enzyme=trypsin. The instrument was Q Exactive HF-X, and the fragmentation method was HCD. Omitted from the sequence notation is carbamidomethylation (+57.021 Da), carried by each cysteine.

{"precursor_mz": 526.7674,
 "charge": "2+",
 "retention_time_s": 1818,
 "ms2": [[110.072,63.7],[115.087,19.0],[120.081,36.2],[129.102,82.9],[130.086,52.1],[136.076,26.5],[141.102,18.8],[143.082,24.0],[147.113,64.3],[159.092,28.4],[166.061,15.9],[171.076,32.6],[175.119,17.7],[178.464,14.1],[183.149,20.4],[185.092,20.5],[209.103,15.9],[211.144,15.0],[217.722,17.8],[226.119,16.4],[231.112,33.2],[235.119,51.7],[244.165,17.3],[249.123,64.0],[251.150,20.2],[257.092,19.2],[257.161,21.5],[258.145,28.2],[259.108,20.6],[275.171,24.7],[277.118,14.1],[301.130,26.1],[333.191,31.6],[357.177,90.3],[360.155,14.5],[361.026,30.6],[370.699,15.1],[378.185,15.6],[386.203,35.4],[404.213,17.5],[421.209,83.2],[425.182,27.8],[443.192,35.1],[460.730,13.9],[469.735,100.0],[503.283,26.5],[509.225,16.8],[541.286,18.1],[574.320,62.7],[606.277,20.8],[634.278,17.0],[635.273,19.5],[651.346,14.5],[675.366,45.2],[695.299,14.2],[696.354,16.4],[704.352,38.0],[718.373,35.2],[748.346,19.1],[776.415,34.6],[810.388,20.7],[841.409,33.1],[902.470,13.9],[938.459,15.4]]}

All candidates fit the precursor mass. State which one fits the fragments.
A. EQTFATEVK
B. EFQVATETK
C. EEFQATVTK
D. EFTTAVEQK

D
Matching the b and y ions to the spectrum gives 1 for A, 3 for B, 1 for C and 8 for D.

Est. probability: 99%
Peak labels: {"120.081": "imm(F)", "129.102": "y1-H2O", "130.086": "y1-NH3", "147.113": "y1", "249.123": "a2", "257.161": "y2-H2O", "258.145": "y2-NH3", "259.108": "b2-H2O", "275.171": "y2", "277.118": "b2", "357.177": "internal VEQ", "360.155": "b3-H2O", "386.203": "y3-H2O", "404.213": "y3", "421.209": "internal FTTA", "503.283": "y4", "574.320": "y5", "675.366": "y6", "776.415": "y7"}